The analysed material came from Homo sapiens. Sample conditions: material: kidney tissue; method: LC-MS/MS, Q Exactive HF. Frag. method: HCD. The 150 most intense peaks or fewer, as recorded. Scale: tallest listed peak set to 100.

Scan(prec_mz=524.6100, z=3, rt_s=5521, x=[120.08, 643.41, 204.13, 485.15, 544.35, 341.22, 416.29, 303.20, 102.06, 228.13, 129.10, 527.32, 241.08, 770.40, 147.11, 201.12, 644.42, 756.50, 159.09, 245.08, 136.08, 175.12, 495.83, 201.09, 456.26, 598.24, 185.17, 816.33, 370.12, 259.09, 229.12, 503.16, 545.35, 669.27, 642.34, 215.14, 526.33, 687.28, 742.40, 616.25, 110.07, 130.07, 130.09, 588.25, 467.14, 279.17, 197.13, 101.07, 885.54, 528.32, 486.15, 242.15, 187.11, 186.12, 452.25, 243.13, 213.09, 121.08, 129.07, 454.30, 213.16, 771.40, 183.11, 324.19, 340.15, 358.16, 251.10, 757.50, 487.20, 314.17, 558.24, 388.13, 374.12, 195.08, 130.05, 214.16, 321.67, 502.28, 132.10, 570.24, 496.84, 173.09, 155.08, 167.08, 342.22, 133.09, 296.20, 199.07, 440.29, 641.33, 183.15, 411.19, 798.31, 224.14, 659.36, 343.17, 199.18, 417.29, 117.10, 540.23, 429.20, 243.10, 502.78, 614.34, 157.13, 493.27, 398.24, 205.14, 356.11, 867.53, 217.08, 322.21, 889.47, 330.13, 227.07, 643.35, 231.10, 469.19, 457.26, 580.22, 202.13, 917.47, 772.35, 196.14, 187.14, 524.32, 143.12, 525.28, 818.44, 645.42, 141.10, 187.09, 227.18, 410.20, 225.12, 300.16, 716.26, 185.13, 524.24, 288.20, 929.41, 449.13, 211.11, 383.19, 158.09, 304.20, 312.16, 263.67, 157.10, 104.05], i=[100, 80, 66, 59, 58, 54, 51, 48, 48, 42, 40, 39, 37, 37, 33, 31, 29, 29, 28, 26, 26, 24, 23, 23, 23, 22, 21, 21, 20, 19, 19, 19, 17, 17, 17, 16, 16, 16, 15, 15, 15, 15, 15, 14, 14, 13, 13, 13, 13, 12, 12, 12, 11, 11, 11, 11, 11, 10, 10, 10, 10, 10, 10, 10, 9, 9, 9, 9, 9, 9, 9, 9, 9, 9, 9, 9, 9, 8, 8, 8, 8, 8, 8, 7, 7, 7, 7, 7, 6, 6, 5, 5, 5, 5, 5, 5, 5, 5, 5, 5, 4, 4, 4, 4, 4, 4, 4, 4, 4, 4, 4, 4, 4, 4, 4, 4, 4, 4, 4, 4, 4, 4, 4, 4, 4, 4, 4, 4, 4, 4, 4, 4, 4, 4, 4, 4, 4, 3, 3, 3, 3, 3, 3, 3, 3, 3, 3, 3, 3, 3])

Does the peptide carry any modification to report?
Modifications to report: none.

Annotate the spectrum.
643.41 is y6+ | 204.13 is y2+ | 485.15 is b4-H2O+ | 544.35 is y5+ | 341.22 is int IVQ | 416.29 is y4+ | 303.20 is y3+ | 102.06 is a1+ | 228.13 is int VQ | 129.10 is y1-H2O+ | 527.32 is y5-NH3+ | 241.08 is b2-H2O+ | 147.11 is y1+ | 201.12 is int DL-CO | 644.42 is y6+ isotope | 756.50 is y7+ | 245.08 is int ED | 201.09 is int AE | 598.24 is b5-H2O+ | 185.17 is int IV-CO | 816.33 is b7+ | 370.12 is b3-H2O+ | 259.09 is b2+ | 229.12 is int DL | 503.16 is b4+ | 545.35 is y5+ isotope | 669.27 is b6-H2O+ | 215.14 is int EI-CO | 526.33 is y10-H2O++ | 687.28 is b6+ | 616.25 is b5+ | 130.09 is y1-NH3+ | 588.25 is a5+ | 101.07 is immonium Q | 885.54 is y8+ | 528.32 is y5-NH3+ isotope | 486.15 is b4-H2O+ isotope | 242.15 is int QL | 187.11 is y2-NH3+ | 186.12 is y2-H2O+ | 243.13 is int EI | 454.30 is int IVQL | 213.16 is int IV | 340.15 is int EDL-H2O | 358.16 is int EDL | 757.50 is y7+ isotope | 487.20 is int EEDL | 314.17 is int LAE | 388.13 is b3+ | 374.12 is int EED | 214.16 is int QL-CO | 173.09 is int AE-CO | 342.22 is int IVQ isotope | 440.29 is int VQLV | 798.31 is b7-H2O+ | 417.29 is y4+ isotope | 429.20 is int EDLA | 157.13 is int LA-CO | 398.24 is int QLVG | 205.14 is y2+ isotope | 356.11 is int EED-H2O | 867.53 is y8-H2O+ | 217.08 is int ED-CO | 322.21 is y6++ | 227.07 is int ED-H2O | 231.10 is a2+ | 202.13 is int DL-CO isotope | 645.42 is y6+ 2nd isotope | 225.12 is int EI-H2O | 300.16 is int DLA | 185.13 is int LA | 929.41 is b8+ | 304.20 is y3+ isotope | 157.10 is int VG

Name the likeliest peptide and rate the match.
EEEDLAEIVQLVGK (confidence 99%)

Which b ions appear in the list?
b2, b3, b4, b5, b6, b7 and b8.